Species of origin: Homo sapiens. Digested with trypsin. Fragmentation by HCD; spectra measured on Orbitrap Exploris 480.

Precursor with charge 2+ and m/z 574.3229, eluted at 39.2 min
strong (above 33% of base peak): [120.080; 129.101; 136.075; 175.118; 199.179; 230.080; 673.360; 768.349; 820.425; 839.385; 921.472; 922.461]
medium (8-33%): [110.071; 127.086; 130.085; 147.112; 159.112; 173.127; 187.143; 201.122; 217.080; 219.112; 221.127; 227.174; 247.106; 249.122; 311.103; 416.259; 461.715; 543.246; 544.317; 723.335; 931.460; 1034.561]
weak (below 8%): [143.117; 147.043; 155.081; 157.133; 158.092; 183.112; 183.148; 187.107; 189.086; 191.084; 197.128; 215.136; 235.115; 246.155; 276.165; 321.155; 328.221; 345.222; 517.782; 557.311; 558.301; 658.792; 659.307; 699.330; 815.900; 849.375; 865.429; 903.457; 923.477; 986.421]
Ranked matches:
1. ILTFEQAVAR (99%)
PTMs: none
Chemical formula: C52H86N14O15
Theoretical neutral mass: 1146.6397 Da
Matched intensity: 35%
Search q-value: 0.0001
Protein match: TATA box-binding protein-associated factor RNA polymerase I subunit D (TAF1D, Q9H5J8)
Precursor neutral mass: 1146.631 Da
Fragment assignments:
- 175.118: y1
- 246.155: y2
- 345.222: y3
- 416.259: y4
- 544.317: y5
- 673.360: y6
- 820.425: y7
- 921.472: y8
- 1034.561: y9
- 517.782: y9^2
- 227.174: b2
- 328.221: b3
- 158.092: y1-17
- 903.457: y8-18
- 199.179: a2
- 120.080: imm. F